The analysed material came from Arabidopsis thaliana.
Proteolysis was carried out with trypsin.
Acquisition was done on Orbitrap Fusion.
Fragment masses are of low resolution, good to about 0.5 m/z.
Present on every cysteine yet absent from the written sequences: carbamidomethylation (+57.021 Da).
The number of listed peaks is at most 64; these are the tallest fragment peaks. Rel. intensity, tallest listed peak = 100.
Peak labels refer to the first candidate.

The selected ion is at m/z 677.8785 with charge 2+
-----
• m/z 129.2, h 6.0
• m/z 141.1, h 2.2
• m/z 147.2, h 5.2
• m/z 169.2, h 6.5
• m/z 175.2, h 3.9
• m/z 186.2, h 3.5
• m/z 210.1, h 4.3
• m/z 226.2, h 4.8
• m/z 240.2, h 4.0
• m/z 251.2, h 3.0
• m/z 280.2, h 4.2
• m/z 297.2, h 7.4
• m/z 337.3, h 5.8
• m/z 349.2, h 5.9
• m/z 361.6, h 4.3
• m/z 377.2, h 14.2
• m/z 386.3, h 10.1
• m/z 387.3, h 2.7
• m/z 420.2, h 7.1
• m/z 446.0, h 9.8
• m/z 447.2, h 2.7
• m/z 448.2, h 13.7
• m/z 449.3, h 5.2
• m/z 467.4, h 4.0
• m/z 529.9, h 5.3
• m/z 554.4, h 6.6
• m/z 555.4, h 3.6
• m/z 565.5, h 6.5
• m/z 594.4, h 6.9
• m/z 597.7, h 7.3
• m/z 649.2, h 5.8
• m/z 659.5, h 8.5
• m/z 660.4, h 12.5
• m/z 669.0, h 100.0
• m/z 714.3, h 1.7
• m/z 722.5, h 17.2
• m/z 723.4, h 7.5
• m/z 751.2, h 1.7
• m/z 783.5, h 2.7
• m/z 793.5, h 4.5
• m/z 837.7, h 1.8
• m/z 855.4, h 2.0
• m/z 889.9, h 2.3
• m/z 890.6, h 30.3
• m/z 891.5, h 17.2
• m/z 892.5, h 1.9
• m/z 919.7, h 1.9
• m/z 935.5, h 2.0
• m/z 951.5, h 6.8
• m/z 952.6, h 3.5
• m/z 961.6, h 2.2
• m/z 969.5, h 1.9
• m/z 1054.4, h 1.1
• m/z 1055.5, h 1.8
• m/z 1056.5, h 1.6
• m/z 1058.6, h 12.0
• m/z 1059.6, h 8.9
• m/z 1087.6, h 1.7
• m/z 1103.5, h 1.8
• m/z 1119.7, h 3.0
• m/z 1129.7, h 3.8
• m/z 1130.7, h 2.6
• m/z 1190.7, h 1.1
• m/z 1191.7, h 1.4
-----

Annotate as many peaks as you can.
ion	m/z
y1-H2O	129.2
y1	147.2
b2	226.2
b3-NH3	280.2
b3	297.2
b4-NH3	377.2
y4	386.3
y4 M+1	387.3
y10^2	446.0
b5-NH3	448.2
b5-NH3 M+1	449.3
y12^2	529.9
y6	554.4
y13^2	565.5
precursor-H2O^2	669.0
y8	722.5
y8 M+1	723.4
b9-H2O	783.5
y9	793.5
y10	890.6
y10 M+1	891.5
b11-H2O	951.5
y11	961.6
b11	969.5
y12	1058.6
y12 M+1	1059.6
b13-H2O	1119.7
y13	1129.7
y13 M+1	1130.7
b14-NH3	1191.7

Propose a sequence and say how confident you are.
  QPAPAPAPAPAPAAK	confident

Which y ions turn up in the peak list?
y1, y4, y6, y8, y9, y10, y11, y12 and y13.

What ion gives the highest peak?
The ion precursor-H2O^2 accounts for m/z 669.0: the whole peptide after loss of water.

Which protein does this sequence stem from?
Heavy metal transport/detoxification superfamily protein (At4g16380, A0A1P8B9B2), residues 146 to 160; it is shared, with other genes numbering 3.

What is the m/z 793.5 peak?
m/z 793.5 is assigned as y9, that is, the last 9 residues (APAPAPAAK), charge 1+.